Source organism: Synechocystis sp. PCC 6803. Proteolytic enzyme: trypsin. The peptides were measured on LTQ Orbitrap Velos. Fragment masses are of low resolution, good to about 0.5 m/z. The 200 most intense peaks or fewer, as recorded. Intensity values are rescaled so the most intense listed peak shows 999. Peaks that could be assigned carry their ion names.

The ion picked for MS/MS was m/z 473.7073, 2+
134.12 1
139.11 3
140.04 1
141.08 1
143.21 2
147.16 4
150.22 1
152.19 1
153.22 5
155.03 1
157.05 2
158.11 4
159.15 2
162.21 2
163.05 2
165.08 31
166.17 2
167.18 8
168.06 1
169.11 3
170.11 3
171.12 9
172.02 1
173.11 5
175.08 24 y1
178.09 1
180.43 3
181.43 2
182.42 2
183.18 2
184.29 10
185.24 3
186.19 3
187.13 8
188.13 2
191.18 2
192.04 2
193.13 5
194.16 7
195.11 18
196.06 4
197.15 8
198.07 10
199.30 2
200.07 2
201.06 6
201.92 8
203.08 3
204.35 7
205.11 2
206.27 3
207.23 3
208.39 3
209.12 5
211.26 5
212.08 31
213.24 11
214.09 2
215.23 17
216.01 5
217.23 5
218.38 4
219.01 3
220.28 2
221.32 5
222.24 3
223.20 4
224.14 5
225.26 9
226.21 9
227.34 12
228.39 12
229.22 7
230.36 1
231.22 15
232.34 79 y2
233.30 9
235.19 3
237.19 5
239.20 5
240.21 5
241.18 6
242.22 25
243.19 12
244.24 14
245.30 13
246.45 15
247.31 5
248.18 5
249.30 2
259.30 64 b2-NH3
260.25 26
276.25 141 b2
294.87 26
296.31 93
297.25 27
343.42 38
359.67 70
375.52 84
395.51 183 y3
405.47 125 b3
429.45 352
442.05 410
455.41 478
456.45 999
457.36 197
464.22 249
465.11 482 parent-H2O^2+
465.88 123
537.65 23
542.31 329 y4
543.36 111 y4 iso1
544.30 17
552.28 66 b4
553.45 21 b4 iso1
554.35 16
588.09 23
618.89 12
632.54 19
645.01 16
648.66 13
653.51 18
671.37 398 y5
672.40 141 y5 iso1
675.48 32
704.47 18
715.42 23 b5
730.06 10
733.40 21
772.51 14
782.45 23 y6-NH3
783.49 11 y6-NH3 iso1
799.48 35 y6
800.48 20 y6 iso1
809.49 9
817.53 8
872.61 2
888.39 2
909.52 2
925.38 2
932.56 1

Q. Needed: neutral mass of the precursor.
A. From (m/z − 1.00728) × 2 we get 945.400 Da.

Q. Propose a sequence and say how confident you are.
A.
* M[Oxidation]QEFYGR, probability 99%

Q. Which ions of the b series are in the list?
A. b2, b3, b4 and b5.